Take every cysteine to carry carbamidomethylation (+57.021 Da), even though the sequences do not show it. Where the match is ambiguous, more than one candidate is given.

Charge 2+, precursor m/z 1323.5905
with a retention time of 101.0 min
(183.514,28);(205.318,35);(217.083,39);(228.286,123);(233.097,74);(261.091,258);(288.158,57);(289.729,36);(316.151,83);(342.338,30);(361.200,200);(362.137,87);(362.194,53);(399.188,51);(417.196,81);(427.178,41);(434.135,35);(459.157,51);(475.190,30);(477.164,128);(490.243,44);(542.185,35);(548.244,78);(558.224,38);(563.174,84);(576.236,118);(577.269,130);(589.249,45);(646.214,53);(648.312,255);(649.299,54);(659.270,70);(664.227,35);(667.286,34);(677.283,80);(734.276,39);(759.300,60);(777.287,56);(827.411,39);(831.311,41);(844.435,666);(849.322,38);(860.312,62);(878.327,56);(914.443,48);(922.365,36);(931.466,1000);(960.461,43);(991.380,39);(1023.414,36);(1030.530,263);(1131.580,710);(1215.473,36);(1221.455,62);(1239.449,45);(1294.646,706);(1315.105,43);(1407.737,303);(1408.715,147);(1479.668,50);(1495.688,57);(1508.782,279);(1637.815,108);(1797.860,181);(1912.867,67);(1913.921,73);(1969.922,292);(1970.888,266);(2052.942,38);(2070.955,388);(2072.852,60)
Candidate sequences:
  METDVTGDCETLYTVSPVASEWR [0.99]
Chemical formula: C112H172N28O42S2 | Theoretical neutral mass: 2645.1625 Da | Mass error: +1.5 ppm | Explained intensity: 79% | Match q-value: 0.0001 | Precursor neutral mass: 2645.166 Da | Residues whose order the peaks leave open: M1-E2, P17-V18, W22-R23
Fragment annotation: 217.08 (internal TD) | 233.10 (a2) | 261.09 (b2) | 288.16 (internal TVS) | 316.15 (internal TDV) | 361.20 (y2) | 362.14 (b3) | 417.20 (internal TDVT) | 434.14 (internal TGDC) | 459.16 (b4-H2O) | 477.16 (b4) | 490.24 (y3) | 548.24 (a5) | 558.22 (b5-H2O) | 576.24 (b5) | 577.27 (y4) | 648.31 (y5) | 659.27 (b6-H2O) | 677.28 (b6) | 827.41 (y7-NH3) | 831.31 (b8-H2O) | 844.44 (y7) | 849.32 (b8) | 914.44 (y8-NH3) | 931.47 (y8) | 1030.53 (y9) | 1131.58 (y10) | 1221.46 (b11-H2O) | 1239.45 (b11) | 1294.65 (y11) | 1407.74 (y12) | 1508.78 (y13) | 1637.82 (y14) | 1797.86 (y15) | 1912.87 (y16) | 1969.92 (y17) | 2052.94 (y18-H2O) | 2070.96 (y18)

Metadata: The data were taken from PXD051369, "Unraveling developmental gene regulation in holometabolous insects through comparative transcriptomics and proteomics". The sample comes from Bombyx mori. Sample conditions: material: whole animal; time: egg, freshly laid (white); stage: egg. Digestion enzyme: trypsin. Note that the data were acquired on Orbitrap Exploris 480 with HCD fragmentation.